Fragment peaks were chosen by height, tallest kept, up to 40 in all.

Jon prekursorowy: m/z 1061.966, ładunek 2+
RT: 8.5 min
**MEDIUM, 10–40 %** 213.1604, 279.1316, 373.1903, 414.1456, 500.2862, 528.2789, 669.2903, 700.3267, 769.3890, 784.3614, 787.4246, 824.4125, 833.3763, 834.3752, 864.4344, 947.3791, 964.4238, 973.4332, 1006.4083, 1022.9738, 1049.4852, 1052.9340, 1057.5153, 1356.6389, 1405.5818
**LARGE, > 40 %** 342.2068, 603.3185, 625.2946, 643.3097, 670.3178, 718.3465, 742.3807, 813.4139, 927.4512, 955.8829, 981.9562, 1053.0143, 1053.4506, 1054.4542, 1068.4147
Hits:
* IVEWDVANECMDDSGNGLR (prob. 99%)
Share of listed intensity explained: 51%
From protein: Endo-1,4-beta-xylanase Z (xynZ, P10478)
Position in protein: 637-655
Observed mass: 2121.917 Da
Stretches of unproven order: I1-V2, E9-C10, S14-R19
Peak assignments: 603.3185 is y6; 718.3465 is y7; 833.3763 is y8; 964.4238 is y9; 955.8829 is y17(2+); 213.1604 is b2; 342.2068 is b3; 528.2789 is b4; 643.3097 is b5; 742.3807 is b6; 813.4139 is b7; 927.4512 is b8; 1405.5818 is b12; 700.3267 is y7-H2O; 947.3791 is y9-NH3; 625.2946 is b5-H2O; 500.2862 is a4; 1053.4506 is precursor-NH3(2+)

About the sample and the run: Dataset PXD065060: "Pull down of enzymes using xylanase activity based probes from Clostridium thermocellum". Sample organism: Acetivibrio thermocellus DSM 2360. The sample: strain: DSM 2360; material: secretome; medium: MTC medium with cellobiose. Digestion was done with trypsin. MS instrument: timsTOF HT.